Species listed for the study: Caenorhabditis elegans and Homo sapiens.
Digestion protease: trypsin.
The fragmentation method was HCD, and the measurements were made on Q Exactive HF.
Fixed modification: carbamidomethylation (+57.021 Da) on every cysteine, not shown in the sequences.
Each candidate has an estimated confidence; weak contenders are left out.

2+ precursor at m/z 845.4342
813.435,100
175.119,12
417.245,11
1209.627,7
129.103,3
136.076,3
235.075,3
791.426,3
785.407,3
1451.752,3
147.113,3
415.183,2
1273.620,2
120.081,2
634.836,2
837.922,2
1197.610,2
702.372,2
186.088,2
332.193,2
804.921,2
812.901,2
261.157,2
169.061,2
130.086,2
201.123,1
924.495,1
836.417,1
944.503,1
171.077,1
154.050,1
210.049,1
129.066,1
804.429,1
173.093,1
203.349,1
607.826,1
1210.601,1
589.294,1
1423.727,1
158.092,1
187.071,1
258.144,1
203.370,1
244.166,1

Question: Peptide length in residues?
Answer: Residue count: 15.

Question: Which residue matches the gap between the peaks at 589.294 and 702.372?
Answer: A residue mass of 113.084, that of leucine or isoleucine (L/I), matches the observed gap of 113.078.

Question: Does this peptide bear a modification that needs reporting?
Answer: Yes, it has oxidation on M2.

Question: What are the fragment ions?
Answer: 813.435 [parent-CH4SO++] | 175.119 [y1] | 417.245 [y3] | 1209.627 [b12-CH4SO] | 235.075 [b2] | 1451.752 [b14-CH4SO] | 1273.620 [b12] | 1197.610 [y11-NH3] | 702.372 [y6] | 924.495 [b9-CH4SO] | 944.503 [y8] | 171.077 [b2-CH4SO] | 607.826 [y11++] | 589.294 [y5] | 158.092 [y1-NH3]

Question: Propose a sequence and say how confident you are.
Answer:
1. SM[+15.9949]IQGGRLEIGDIER (0.99)

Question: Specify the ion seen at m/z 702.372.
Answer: m/z 702.372 is assigned as y6, that is, the last 6 residues (IGDIER), charge 1+.

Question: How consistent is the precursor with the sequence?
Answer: Computed m/z 845.4331, giving +1.3 ppm error.

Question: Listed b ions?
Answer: b2 and b12.